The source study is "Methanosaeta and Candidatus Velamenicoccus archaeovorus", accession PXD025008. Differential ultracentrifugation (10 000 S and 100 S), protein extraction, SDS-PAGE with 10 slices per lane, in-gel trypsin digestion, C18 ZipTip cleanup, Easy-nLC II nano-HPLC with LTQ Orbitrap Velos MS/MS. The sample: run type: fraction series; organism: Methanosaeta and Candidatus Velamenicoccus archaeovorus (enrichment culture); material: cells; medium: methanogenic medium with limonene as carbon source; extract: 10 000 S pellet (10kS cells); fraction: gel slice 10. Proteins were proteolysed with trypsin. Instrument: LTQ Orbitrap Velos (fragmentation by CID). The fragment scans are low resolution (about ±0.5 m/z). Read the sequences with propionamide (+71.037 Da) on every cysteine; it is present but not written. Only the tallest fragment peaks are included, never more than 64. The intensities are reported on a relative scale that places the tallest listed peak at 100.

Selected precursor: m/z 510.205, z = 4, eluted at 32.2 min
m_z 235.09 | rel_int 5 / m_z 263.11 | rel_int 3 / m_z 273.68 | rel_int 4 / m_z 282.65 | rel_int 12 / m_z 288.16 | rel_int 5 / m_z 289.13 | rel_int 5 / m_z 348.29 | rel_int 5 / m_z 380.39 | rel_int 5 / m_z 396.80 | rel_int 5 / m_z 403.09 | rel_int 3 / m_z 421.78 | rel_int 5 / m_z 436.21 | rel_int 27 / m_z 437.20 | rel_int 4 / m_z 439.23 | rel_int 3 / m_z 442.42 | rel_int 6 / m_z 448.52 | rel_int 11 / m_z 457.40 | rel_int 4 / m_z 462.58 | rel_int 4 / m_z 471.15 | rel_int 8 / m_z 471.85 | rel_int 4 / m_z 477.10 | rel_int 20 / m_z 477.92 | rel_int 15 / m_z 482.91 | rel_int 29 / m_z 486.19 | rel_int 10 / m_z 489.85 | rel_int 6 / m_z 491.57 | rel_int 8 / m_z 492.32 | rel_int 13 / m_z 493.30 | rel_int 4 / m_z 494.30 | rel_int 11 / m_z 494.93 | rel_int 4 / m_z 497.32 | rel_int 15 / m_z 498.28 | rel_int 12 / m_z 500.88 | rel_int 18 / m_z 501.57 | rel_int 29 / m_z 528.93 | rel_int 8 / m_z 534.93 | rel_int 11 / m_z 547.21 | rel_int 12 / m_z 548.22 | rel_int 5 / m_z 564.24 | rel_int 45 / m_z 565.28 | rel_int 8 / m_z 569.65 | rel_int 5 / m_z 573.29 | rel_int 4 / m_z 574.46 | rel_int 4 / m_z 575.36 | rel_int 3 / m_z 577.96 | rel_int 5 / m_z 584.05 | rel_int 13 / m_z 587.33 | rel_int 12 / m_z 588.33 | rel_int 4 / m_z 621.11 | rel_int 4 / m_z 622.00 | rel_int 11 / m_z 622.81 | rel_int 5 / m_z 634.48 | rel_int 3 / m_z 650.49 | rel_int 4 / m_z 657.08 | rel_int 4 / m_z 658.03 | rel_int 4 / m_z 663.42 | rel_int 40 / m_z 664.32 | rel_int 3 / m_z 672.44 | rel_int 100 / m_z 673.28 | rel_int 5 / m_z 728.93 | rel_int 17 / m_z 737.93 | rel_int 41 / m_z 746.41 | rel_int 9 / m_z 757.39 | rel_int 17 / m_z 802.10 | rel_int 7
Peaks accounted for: y2 289.13, y3 436.21, y4 564.24, y4++ 282.65, y11+++ 482.91, b10++ 672.44, b11++ 737.93, b11+++ 492.32, b13+++ 584.05, y4-NH3 547.21, b10-H2O++ 663.42, b11-H2O++ 728.93, b9++ or b14+++ 622.00, y3 13C 437.20, y4-NH3 13C 548.22, y4 13C 565.28
Best candidate: WQDYHHMDETMQM(+15.99)NR [fairly confident, 95%]
Intensity explained: 52%; Backbone bonds with an ion: 5 of 14; Neutral mass: 2036.791 Da; Order not fixed by the main ion series: W1-Y4, H5-T10, N14-R15